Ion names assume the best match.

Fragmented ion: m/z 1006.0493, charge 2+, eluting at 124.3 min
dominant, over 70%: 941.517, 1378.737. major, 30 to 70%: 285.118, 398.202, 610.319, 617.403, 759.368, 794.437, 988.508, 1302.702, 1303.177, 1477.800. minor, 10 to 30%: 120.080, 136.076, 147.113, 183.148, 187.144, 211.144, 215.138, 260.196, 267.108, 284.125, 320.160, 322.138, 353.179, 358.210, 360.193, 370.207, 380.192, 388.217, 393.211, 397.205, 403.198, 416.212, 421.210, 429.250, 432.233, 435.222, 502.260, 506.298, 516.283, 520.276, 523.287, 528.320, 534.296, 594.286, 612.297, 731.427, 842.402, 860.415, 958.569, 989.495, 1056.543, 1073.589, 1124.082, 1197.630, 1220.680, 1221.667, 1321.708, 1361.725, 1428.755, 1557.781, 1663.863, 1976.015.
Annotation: 1378.737 -> y12, 1477.800 -> y13, 617.403 -> y5, 421.210 -> int(TYGV), 534.296 -> b5, 136.076 -> imm(Y), 1073.589 -> y9, 506.298 -> a5, 1220.680 -> y10, 320.160 -> int(YGV), 260.196 -> y2, 435.222 -> b4, 215.138 -> b2, 1321.708 -> y11, 358.210 -> int(PFI), 958.569 -> y8, 516.283 -> b5-H2O, 147.113 -> y1, 322.138 -> int(TYG), 187.144 -> a2, 120.080 -> imm(F), 360.193 -> b3-H2O, 1361.725 -> y12-NH3
Assignment: ITYGVVGTFDNLNPFILK
Estimated confidence: 0.99
Mods: none
Elemental formula: C96H147N21O26
Calculated monoisotopic mass: 2010.0826 Da
Precursor mass error: +0.7 ppm
Matched intensity: 38%
Precursor neutral mass: 2010.084 Da

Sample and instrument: For digestion, trypsin was used. Spectra were acquired by HCD fragmentation; the instrument was Orbitrap Exploris 480.